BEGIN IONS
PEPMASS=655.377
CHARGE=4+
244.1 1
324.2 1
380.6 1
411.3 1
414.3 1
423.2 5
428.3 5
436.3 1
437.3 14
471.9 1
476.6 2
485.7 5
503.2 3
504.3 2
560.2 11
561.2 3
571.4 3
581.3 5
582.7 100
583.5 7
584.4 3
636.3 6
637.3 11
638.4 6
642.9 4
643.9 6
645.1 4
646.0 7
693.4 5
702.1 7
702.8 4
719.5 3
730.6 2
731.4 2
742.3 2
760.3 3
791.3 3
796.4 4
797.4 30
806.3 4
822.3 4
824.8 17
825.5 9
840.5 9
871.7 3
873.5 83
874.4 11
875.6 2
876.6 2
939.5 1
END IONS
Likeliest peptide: VEGR[+6.0201]PGASLPPLDLQALEK[+4.0251]ELVDR[+6.0201]
Probability: 90%
Other contenders: n/a
Mods: a heavy SILAC label on R4, a SILAC label on K19 and a heavy SILAC label on R24
Formula: C102[13C]12H188[2H]4N32O37
Calculated monoisotopic mass: 2617.4780 Da
Explained intensity: 63%
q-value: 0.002
Protein match: Pyruvate carboxylase, mitochondrial (PC, P11498)
Position in protein: 974-997
Protein's organism: Homo sapiens
Residues whose order the peaks leave open: G3-S8, P11-K19, E20-R24
Matched peaks:
437.3,b9++
582.7,y15+++
637.3,y5
638.4,y5 iso1
760.3,b8
797.4,y22+++
824.8,y14++
840.5,y23+++
873.5,b9 or y15++

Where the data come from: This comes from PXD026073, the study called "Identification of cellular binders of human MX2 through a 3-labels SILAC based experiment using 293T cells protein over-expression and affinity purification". This sample is of Homo sapiens origin. Proteins were digested with trypsin. The peptides were measured on LTQ Orbitrap Velos. Expect fragment mass errors of up to 0.5 m/z.